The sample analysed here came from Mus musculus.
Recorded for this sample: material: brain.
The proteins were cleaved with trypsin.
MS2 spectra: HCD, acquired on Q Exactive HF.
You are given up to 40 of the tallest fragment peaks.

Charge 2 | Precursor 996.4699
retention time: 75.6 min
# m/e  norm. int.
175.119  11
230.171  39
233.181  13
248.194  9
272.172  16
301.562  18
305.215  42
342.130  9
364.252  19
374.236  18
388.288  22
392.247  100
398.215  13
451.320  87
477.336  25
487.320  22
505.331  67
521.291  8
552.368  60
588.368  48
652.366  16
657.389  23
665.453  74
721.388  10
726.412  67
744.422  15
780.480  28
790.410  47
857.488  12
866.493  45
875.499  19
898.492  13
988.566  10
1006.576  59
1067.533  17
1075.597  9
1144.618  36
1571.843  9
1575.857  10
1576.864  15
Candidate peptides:
#1 (tmtpro)-SLM(ox)S(ph)S(ph)PEDLTK(tmtpro)	0.99
Modified residues: a TMTpro tag on the N-terminus, oxidation on M3, phosphorylation on S4, phosphorylation on S5 and a TMTpro tag on K11
Calculated monoisotopic mass: 1990.9221 Da
Error: +1.6 ppm
Intensity explained: 58%
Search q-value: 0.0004
From protein: Microtubule-associated protein 1B (Map1b, P14873)
Position in protein: 825-835
Order taken from the database: P6-E7
Marked peaks:
* 305.22 = cleaved tag
* 342.13 = PED internal
* 364.25 = a(1)
* 392.25 = b(1)
* 451.32 = y(1)
* 477.34 = a(2)
* 487.32 = b(2)-H2O
* 505.33 = b(2)
* 552.37 = y(2)
* 588.37 = b(3)-CH4SO
* 652.37 = b(3)
* 665.45 = y(3)
* 721.39 = b(4)-H3PO4
* 780.48 = y(4)
* 988.57 = y(6)-H2O
* 1006.58 = y(6)
* 1075.60 = y(7)-H3PO4